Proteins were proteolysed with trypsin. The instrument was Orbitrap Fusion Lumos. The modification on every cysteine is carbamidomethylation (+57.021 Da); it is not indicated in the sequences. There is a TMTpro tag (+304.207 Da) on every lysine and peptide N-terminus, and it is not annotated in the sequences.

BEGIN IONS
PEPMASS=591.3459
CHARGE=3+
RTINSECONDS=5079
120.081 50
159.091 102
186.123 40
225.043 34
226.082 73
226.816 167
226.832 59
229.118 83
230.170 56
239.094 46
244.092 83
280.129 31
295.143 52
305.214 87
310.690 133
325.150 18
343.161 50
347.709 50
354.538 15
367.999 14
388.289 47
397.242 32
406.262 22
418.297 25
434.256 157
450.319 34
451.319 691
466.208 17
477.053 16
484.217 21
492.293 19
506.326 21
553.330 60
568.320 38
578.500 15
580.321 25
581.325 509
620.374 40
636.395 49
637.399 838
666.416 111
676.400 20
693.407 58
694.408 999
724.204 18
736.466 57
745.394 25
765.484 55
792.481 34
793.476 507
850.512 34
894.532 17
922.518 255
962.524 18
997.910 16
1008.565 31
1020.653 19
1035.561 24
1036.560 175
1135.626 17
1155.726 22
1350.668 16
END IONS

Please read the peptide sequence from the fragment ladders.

Neutral mass 1771.016 Da (precursor m/z 591.3459, 3+).

y series from the C-terminal end, starting value H2O + H+ (19.018):
y1 451.319: +432.301 = K(+304.21)
y2 637.399: +186.080 = W
y3 736.466: +99.067 = V
y4 850.512: +114.046 = N
MH+ minus the last y ion: 921.51 = an unresolved gap

The b ions, taken from the N-terminus, build up from a proton (1.007):
b1 434.256: +433.249 = E with the terminal +304.21
b2 581.325: +147.069 = F
b3 694.408: +113.083 = L/I
b4 793.476: +99.068 = V
b5 922.518: +129.042 = E
b6 1036.560: +114.042 = N
b7 1135.626: +99.066 = V
Subtract the last b ion from the whole peptide (MH+, less water): 618.39 = maybe K(+304.21) + W; order not shown

The peptide comes out as EFLVENVWK, calculated mass 1771.017 Da. The masses do not tell L from I, so that choice is not read from the ladders.

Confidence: firm
Peak identities: y1 = 451.319 | y2 = 637.399 | y3 = 736.466 | y4 = 850.512 | b1 = 434.256 | b2 = 581.325 | b3 = 694.408 | b4 = 793.476 | b5 = 922.518 | b6 = 1036.560 | b7 = 1135.626 | y2-NH3 = 620.374 | y2-NH3++ = 310.690 | y5-NH3 = 962.524 | b3-H2O = 676.400 | a1 = 406.262 | a2 = 553.330 | a3 = 666.416 | a4 = 765.484 | a6 = 1008.565 | int EN-H2O = 226.082 | int VE = 229.118 | int EN = 244.092 | int VEN-H2O = 325.150 | int VEN = 343.161 | Imm-F = 120.081 | Imm-W = 159.091 | tag ion = 305.214